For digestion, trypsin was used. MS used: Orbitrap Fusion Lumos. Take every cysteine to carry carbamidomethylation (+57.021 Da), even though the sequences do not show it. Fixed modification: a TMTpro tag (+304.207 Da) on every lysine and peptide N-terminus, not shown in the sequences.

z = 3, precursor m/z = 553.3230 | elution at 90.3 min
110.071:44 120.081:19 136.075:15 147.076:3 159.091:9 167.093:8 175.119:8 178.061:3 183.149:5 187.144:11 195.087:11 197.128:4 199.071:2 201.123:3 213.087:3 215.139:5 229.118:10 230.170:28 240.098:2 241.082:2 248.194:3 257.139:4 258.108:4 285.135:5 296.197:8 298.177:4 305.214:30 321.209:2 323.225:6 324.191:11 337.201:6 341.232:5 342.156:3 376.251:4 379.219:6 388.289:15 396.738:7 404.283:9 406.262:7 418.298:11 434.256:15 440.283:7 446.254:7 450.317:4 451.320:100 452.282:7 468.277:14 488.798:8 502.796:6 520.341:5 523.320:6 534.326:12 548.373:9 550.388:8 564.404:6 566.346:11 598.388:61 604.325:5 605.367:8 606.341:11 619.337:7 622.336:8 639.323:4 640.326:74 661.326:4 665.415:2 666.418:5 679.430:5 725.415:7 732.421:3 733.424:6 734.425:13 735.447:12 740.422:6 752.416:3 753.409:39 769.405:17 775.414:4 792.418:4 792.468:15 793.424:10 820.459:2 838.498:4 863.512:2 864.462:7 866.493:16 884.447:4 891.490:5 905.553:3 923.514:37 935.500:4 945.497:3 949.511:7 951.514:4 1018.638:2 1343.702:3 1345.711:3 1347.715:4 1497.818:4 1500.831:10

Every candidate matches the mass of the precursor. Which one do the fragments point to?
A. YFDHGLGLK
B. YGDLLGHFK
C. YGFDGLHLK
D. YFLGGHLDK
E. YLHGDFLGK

B (YGDLLGHFK).

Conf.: 0.99
Fragment ions: 451.320 is y1, 640.326 is b3, 598.388 is y2, 110.071 is Imm-H, 753.409 is b4, 923.514 is b6, 305.214 is intact tag, 120.081 is Imm-F, 866.493 is b5, 136.075 is Imm-Y, 792.468 is y4, 468.277 is b1, 735.447 is y3, 195.087 is int. GH, 229.118 is int. DL, 167.093 is int. GH-CO, 396.738 is y4 2+, 440.283 is a1, 725.415 is a4, 604.325 is b8 2+, 285.135 is int. HF, 838.498 is a5, 257.139 is int. HF-CO, 342.156 is int. GHF, 905.553 is y5, 201.123 is int. DL-CO, 1018.638 is y6
Likely interfering peptide: EATWVVDVK (3+, m/z 552.33): 550.388 is y2, 606.341 is b3, 665.415 is y3, 792.418 is b4, 891.490 is b5